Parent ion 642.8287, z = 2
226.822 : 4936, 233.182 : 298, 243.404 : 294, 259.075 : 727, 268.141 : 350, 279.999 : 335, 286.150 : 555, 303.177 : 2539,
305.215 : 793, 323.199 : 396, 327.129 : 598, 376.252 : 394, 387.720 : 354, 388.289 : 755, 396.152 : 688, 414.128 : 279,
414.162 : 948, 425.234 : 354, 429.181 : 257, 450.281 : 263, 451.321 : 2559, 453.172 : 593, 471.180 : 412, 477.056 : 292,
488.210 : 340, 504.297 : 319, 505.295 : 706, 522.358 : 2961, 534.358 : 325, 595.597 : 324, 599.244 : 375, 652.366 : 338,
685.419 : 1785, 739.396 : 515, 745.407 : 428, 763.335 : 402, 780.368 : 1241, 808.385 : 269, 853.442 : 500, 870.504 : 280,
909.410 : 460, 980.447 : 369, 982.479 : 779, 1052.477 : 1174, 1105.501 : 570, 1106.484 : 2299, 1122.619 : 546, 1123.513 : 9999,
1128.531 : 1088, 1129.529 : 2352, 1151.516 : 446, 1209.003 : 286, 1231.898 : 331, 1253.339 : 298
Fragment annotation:
mz,ion
303.177,y2
780.368,y7
909.410,y8
376.252,b1
505.295,b2
652.366,b3
739.396,b4
853.442,b6
982.479,b7
286.150,y2-NH3
763.335,y7-NH3
305.215,tag ion
Likeliest peptide: (tmtpro)-AEFSGGEQR (prob. 0.99)
Modifications: a TMTpro tag on the N-terminus; Calculated monoisotopic mass: 1283.6431 Da; Precursor mass error: -0.2 ppm; Explained intensity: 18%; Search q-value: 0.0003; Order not fixed by the main ion series: Q8-R9

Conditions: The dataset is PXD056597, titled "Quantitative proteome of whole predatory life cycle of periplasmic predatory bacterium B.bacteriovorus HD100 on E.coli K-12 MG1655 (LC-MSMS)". Organism: Bdellovibrio bacteriovorus HD100. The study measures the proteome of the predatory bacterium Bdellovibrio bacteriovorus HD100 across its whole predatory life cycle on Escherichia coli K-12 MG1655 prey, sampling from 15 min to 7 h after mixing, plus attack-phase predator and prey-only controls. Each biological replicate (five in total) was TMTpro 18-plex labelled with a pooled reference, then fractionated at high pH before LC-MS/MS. Conditions of this sample: strain: HD100 and K-12 MG1655; material: cell pellet; genotype: wild type; medium: Ca/HEPES buffer. Digestion: trypsin. The data come from Orbitrap Fusion Lumos.